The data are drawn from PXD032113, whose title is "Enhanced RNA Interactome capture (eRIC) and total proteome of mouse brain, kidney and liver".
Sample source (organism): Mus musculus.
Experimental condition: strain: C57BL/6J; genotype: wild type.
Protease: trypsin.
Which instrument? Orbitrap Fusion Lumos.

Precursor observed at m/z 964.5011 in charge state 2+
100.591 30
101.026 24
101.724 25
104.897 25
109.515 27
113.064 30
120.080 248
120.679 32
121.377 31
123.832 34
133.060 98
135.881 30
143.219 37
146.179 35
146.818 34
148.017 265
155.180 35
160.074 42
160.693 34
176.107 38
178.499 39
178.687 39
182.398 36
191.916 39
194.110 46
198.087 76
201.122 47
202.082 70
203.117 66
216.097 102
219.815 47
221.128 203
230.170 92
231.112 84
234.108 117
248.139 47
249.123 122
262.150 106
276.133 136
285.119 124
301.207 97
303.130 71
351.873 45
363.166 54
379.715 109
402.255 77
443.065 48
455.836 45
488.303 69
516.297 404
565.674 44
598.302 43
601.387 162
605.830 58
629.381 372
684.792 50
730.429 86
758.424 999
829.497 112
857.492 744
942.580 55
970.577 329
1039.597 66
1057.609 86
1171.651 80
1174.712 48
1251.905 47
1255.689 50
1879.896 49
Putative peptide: (tmt)-ATNIEVLSNTFQFTN
Posterior probability: 99%
Mods: a TMT 6/10/11-plex tag on the N-terminus; Precursor mass error: -0.7 ppm; Cleavages seen: 11 of 14; Source protein: Cold shock domain-containing protein E1 (Csde1, Q91W50); Organism: Mus musculus; Specificity: one end was not made by the enzyme; Residues the ladder does not order: T10-F13
What each peak is: 133.060 y1; 234.108 y2; 301.207 b1; 402.255 b2; 516.297 b3; 629.381 b4; 758.424 b5; 857.492 b6; 970.577 b7; 1057.609 b8; 1171.651 b9; 216.097 y2-H2O; 363.166 y3-H2O; 1039.597 b8-H2O; 488.303 a3; 601.387 a4; 730.429 a5; 829.497 a6; 942.580 a7; 201.122 int LS; 202.082 int SN; 221.128 int TF-CO; 231.112 int TF-H2O; 248.139 int FQ-CO; 249.123 int TF; 276.133 int FQ; 285.119 int SNT-H2O; 303.130 int SNT; 120.080 F immonium; 230.170 cleaved tag